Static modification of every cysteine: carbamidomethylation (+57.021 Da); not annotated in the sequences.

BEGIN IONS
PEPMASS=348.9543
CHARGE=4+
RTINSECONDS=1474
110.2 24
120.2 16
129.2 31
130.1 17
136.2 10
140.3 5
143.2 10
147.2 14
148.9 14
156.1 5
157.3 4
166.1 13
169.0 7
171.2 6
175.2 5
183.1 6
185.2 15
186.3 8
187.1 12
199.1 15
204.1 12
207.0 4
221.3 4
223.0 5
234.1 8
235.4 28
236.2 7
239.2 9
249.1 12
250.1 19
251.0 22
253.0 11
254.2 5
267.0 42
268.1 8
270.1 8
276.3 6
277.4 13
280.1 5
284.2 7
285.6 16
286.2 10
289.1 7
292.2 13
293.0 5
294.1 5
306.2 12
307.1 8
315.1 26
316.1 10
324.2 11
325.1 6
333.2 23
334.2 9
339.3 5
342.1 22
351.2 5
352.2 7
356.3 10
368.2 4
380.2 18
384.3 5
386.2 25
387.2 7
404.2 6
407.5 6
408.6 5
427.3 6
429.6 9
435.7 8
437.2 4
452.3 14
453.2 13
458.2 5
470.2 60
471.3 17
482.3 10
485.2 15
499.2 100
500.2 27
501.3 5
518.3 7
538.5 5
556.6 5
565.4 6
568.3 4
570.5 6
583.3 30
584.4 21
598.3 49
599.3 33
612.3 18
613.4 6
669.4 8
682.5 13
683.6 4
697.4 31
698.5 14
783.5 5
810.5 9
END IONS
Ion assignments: 110.2: immonium H | 129.2: y1-H2O | 147.2: y1 | 199.1: a2 | 204.1: y2 | 249.1: b4++ | 315.1: y3-H2O | 333.2: y3 | 356.3: b6++ | 470.2: y4 | 471.3: y4 isotope | 583.3: y5 | 612.3: b5 | 613.4: b5 isotope | 682.5: y6 | 683.6: y6 isotope | 810.5: b7
Sequence: LLRNDVVIHEGK [0.99]
Calculated monoisotopic mass: 1391.7885 Da | Mass error: -0.3 ppm | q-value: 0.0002 | Precursor neutral mass: 1391.788 Da

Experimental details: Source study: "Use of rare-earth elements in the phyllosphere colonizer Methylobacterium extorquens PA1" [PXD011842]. Derived from Methylorubrum extorquens PA1. Sample details: strain: PA1; material: bacterial cells; setting: in planta (Arabidopsis thaliana phyllosphere). Digestion protease: trypsin. Precursors were fragmented using HCD; instrument: Orbitrap Fusion. Fragment masses are of low resolution, good to about 0.5 m/z.